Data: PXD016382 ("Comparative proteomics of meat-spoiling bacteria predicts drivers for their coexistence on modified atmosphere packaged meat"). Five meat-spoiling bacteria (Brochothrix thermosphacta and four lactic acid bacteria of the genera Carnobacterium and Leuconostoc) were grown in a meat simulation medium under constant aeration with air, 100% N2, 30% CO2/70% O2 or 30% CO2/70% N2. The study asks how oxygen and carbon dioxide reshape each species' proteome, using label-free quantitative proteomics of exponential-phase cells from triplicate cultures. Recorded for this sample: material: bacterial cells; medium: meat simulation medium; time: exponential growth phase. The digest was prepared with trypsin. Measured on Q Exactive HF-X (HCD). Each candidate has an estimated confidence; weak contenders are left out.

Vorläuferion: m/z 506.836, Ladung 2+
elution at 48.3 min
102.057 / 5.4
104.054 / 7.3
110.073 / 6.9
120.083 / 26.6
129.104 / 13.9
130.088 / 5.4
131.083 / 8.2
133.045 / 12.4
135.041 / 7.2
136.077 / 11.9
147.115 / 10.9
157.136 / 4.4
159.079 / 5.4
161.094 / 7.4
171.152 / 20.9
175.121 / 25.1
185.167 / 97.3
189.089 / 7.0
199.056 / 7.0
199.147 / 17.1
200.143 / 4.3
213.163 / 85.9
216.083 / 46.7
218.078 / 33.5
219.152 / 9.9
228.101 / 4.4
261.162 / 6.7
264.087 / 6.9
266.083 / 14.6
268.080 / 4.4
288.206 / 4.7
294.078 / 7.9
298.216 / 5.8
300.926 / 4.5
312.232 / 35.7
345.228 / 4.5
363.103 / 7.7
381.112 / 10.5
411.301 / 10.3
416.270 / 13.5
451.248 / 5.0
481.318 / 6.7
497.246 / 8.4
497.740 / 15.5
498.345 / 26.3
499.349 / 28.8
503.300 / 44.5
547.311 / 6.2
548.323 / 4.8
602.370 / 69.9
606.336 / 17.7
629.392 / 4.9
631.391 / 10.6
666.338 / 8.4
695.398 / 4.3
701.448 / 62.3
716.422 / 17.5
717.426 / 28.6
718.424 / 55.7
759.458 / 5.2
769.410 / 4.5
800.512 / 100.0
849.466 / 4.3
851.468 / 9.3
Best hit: VIVVVSAIGR
Estimated confidence: almost certain
Next best: n/a
Mods: none | Molecular formula: C46H85N13O12 | Calculated monoisotopic mass: 1011.6441 Da | Matched intensity: 46% | Cleavages seen: 7 of 9 | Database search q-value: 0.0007 | Order not fixed by the main ion series: V1-I2, I8-G9
Matched peaks: 175.121 (y1), 345.228 (y3), 416.270 (y4), 503.300 (y5), 602.370 (y6), 800.512 (y8), 213.163 (b2), 312.232 (b3), 411.301 (b4), 185.167 (a2), 131.083 (SA-CO internal), 159.079 (SA internal), 171.152 (VV-CO internal), 199.147 (VV internal), 298.216 (VVV internal)